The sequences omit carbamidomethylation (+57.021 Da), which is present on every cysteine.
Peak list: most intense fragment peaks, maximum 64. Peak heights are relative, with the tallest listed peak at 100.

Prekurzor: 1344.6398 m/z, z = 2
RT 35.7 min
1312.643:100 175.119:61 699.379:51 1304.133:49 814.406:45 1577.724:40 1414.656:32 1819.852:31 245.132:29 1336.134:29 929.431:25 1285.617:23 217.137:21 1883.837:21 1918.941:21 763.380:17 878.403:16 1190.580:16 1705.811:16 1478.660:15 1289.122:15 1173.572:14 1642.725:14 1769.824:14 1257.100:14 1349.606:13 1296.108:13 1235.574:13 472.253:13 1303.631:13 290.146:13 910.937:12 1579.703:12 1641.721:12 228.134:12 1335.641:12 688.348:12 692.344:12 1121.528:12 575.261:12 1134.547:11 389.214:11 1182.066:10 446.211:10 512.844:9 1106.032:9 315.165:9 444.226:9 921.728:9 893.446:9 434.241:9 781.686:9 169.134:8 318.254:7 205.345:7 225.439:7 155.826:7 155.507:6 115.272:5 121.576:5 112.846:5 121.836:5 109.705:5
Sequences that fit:
- IMLGGSFVNKYENNKDDNIM[+15.9949]VDR	0.99
PTMs: oxidation on M20; Theoretical neutral mass: 2687.2683 Da; Bonds covered: 14 of 22; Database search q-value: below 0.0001
Assigned peaks:
1312.643  p-CH4SO++
175.119  y1+
699.379  y6-CH4SO+
814.406  y7-CH4SO+
1577.724  y13-CH4SO+
1414.656  y12-CH4SO+
1819.852  y15-CH4SO+
245.132  b2+
1336.134  p-NH3++
929.431  y8-CH4SO+
1285.617  y11-CH4SO+
217.137  a2+
1883.837  y15+
763.380  y6+
878.403  y7+
1705.811  y14-CH4SO+
1478.660  y12+
1642.725  y13+ isotope
1769.824  y14+
1349.606  y11+
1235.574  y10+
472.253  b5+
290.146  y2+
1641.721  y13+
228.134  internal LGG
1335.641  p-H2O++
688.348  b7-H2O+
1121.528  y9+
389.214  y3+
315.165  internal LGGS

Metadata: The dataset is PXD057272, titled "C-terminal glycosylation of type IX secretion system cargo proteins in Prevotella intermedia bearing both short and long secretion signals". Organism: Prevotella intermedia ATCC 25611 = DSM 20706. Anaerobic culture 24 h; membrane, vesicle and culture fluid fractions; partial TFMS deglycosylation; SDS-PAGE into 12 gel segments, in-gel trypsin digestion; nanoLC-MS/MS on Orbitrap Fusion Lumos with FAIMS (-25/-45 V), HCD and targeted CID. The sample: strain: ATCC 25611; medium: brain-heart infusion and tryptic soy broth with hemin, vitamin K and cysteine; time: 24 h growth. The protease used was trypsin. Instrument used: Orbitrap Fusion Lumos.